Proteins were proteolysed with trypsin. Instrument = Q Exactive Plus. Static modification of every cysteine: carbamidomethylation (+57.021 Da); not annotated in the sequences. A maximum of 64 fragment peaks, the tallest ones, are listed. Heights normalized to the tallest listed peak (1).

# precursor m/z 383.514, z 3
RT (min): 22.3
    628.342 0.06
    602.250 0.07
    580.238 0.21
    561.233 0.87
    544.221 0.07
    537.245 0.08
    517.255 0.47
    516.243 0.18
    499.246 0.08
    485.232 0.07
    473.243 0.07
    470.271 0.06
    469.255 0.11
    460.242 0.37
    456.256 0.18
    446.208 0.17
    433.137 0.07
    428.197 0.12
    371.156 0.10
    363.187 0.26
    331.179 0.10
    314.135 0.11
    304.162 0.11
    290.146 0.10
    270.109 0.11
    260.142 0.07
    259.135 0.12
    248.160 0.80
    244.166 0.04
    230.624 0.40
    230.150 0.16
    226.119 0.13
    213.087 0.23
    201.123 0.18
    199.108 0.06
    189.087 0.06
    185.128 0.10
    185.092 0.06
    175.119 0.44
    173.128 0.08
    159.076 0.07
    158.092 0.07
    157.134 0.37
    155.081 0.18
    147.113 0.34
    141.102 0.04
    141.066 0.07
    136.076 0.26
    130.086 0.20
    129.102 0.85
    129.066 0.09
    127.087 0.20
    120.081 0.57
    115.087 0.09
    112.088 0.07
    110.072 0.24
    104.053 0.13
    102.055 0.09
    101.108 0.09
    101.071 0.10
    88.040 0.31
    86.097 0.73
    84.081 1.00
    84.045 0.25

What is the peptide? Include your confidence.
DGM(ox)QLQPSEK
Confidence in the match: high

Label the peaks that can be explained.
ion	m/z
imm. K-NH3	84.081
b5	561.233
y1-H2O	129.102
imm. L/I	86.097
y9++	517.255
y4++	230.624
y4	460.242
y1	147.113
a1	88.040
y3	363.187
imm. E-H2O	84.045
y1-NH3	130.086
int GM(ox)QL	446.208
imm. M	104.053
int PSE	314.135
imm. Q	101.071
imm. E	102.055
imm. K	101.108

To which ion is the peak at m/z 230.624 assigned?
Peak m/z 230.624 -> y4++: the last 4 residues (PSEK), charge 2+.

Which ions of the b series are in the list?
b5.

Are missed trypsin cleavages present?
Missed cleavages: none.

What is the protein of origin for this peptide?
Obscurin (Obscn, A2AAJ9), residues 2367 to 2376.